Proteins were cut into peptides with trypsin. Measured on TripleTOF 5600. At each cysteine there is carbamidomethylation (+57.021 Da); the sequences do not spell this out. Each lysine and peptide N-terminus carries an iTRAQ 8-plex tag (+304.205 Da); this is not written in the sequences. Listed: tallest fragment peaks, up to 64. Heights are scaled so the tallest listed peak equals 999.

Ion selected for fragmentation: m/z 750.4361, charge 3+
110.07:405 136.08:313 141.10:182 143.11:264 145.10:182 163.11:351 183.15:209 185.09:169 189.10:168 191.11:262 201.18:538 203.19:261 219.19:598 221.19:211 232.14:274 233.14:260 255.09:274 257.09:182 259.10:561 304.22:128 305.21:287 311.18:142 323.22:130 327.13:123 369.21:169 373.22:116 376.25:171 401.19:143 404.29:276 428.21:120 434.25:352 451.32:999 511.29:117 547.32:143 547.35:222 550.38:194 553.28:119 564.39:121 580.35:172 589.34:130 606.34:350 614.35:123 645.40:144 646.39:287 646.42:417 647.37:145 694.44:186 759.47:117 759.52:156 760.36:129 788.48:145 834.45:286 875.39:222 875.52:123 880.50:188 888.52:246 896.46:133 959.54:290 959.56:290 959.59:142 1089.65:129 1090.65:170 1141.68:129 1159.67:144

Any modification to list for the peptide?
Nope.

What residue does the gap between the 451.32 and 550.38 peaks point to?
Observed 99.06, residue mass 99.07, matched to valine (V).

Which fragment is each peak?
305.21: tag ion, 369.21: int(ALSP), 434.25: b1, 451.32: y1, 547.35: b2, 550.38: y2, 589.34: y9(2+), 646.42: b3, 694.44: y4, 880.50: y6, 888.52: b5, 959.56: b6, 1090.65: y8, 1141.68: b8-H2O, 1159.67: b8

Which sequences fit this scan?
EIVLEALSPLGEGSVK (0.99)

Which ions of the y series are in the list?
y1, y2, y4, y6, y8 and y9.

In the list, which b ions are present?
b1, b2, b3, b5, b6 and b8.